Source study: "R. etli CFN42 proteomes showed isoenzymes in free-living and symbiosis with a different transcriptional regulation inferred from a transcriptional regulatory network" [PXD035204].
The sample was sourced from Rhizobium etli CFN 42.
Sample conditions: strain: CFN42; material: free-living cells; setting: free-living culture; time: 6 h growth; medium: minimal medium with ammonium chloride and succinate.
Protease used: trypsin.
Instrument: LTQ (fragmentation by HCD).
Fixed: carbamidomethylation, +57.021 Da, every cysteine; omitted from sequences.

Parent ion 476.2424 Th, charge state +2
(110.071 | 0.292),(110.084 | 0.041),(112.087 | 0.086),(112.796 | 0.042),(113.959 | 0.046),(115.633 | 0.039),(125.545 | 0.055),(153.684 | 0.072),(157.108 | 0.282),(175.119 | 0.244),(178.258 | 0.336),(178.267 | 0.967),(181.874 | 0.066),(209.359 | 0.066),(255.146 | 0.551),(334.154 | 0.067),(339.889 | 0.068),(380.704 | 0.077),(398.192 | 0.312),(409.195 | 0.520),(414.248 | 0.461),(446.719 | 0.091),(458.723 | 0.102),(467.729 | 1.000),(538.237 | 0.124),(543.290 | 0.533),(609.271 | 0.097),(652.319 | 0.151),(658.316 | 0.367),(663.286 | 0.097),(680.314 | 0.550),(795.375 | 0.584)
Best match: RHDEAAPR, 99%
PTMs: none
Chemical formula: C38H62N16O13
Monoisotopic mass: 950.4682 Da
Share of listed intensity explained: 75%
Organism: Rhizobium etli
Stretches of unproven order: none
Assigned peaks:
y1 175.119
y4 414.248
y5 543.290
y6 658.316
y7 795.375
y7²⁺ 398.192
b3 409.195
b4 538.237
b5 609.271
b6 680.314
y1-H2O 157.108
y2-NH3 255.146
b6-NH3 663.286
a6 652.319
p-NH3²⁺ 467.729
immonium H 110.071
immonium R-NH3 112.087